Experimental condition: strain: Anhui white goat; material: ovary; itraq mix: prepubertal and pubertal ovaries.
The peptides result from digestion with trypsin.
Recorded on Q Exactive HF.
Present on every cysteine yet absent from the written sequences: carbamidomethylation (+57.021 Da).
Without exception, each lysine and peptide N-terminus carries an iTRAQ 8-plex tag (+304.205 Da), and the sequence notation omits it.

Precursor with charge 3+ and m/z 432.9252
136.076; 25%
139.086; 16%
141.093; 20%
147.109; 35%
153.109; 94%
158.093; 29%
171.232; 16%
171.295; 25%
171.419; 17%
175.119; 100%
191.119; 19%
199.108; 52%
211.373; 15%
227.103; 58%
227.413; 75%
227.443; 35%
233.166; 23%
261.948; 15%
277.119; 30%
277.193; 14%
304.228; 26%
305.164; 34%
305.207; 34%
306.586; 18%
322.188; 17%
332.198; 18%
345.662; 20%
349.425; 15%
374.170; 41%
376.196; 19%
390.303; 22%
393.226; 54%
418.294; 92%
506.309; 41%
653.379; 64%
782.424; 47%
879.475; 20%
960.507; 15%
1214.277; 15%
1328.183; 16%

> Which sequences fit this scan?
IPEFIAFR
Match confidence: confident

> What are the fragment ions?
- y1+ +R, 175.119
- y2+ +F, 322.188
- y3+ +A, 393.226
- y4+ +I, 506.309
- y5+ +F, 653.379
- y6+ +E, 782.424
- y7+ +P, 879.475
- b1+ +I, 418.294
- y1-NH3+, 158.093
- y2-NH3+, 305.164
- y3-NH3+, 376.196
- a1+, 390.303
- int(PE-CO), 199.108
- int(PE), 227.103
- int(EF), 277.119
- int(FIA), 332.198
- int(PEF), 374.170

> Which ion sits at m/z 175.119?
The m/z 175.119 peak is y1+, meaning the last residue (R), charge 1+.

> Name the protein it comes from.
N-alpha-acetyltransferase 25, NatB auxiliary subunit (NAA25, A0A452E523), residues 593 to 600; it is shared, with other genes numbering 6.